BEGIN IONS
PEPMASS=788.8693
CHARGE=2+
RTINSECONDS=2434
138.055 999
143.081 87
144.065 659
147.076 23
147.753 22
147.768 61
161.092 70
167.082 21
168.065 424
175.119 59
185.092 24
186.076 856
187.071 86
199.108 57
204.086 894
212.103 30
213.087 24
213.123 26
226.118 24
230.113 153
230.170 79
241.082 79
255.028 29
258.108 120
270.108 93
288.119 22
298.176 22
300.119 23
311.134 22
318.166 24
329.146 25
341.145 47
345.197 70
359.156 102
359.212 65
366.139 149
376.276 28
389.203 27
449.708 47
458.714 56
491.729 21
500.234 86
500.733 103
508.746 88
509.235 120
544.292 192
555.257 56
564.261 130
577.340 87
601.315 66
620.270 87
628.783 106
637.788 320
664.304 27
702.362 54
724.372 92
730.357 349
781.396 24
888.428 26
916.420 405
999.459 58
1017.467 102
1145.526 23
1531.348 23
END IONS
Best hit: [TMT6plex]-EGQGEGETQEAAAA
Confidence: almost certain
Elemental formula: C60[13C]4H102N17[15N]O28
Mass error: +1.6 ppm
Explained intensity: 19%
Bond coverage: 8 of 13
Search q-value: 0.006
From protein: Epiplakin (EPPK1, P58107)
Organism: Homo sapiens
Termini: one end was not made by the enzyme
Residues whose order the peaks leave open: G2-Q3, G6-E7, E10-A12
What each peak is: 143.081 -> y2-H2O; 161.092 -> y2; 230.170 -> whole tag; 359.212 -> b1; 544.292 -> b3; 601.315 -> b4; 702.362 -> a5; 730.357 -> b5; 888.428 -> a7; 916.420 -> b7; 999.459 -> b8-H2O; 1017.467 -> b8; 1145.526 -> b9

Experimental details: The sample originates from Homo sapiens. Reduction, alkylation, tryptic digestion, neuraminidase desialylation, TMT10plex labelling of wild type and GALNT1/2/3 knockout clones, Jacalin lectin weak affinity enrichment, high pH fractionation; nanoLC on Orbitrap Fusion with HCD/ETD fragmentation. Sample details: run type: fraction series; strain: HaCaT; material: keratinocyte cell line; extract: Jacalin lectin enriched desialylated O-glycopeptides; method: TMT10plex, Orbitrap Fusion, HCD/ETD; mixed conditions: wild type, GALNT1 knockout, GALNT2 knockout, GALNT3 knockout (three clones each); fraction: high pH wash. Digestion of the proteins employed trypsin.